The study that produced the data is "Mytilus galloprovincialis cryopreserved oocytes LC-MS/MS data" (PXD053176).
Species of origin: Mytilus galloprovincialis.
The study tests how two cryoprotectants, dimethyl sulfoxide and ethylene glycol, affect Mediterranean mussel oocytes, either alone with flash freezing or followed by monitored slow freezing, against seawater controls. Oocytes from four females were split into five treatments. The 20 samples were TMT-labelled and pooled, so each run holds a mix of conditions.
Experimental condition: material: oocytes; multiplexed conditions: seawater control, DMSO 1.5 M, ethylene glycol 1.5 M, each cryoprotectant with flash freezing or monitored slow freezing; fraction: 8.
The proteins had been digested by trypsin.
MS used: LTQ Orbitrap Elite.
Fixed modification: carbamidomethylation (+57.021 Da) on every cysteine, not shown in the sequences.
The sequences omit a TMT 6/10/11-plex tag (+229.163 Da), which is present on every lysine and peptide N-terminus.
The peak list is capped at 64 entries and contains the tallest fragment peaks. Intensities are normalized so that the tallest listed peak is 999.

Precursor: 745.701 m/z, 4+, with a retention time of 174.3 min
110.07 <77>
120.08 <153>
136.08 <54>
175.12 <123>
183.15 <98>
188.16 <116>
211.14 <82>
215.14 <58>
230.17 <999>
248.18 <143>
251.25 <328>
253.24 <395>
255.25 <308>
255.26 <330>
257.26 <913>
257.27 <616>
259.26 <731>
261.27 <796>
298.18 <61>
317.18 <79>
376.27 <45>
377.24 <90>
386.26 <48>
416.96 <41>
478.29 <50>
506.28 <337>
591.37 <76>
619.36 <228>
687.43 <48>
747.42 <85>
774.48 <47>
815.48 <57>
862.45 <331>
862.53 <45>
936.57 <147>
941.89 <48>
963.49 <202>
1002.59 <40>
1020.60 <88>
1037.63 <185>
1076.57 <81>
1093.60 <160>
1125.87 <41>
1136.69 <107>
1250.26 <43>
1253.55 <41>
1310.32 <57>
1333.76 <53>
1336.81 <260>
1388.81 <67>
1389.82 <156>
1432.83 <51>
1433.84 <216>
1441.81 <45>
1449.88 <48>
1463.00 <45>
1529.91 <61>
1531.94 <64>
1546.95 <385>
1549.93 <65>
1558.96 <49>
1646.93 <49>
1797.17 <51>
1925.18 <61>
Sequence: FEIQDTLKPISIVTGLKSFR
Probability correct: 0.99
Backbone bonds with an ion: 13 of 19
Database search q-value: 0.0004
Observed mass: 2978.775 Da
Peaks accounted for: imm(F) 120.08; y1 175.12; whole tag 230.17; int PIS 298.18; b1 377.24; a2 478.29; b2 506.28; a3 591.37; b3 619.36; int DTLK 687.43; b4 747.42; b5 862.45; y5-17 862.53; b6 963.49; y7-17 1020.60; y7 1037.63; b7 1076.57; y8 1136.69; y10 1336.81; b8 1433.84; y11 1449.88; y12-17 1529.91; y12 1546.95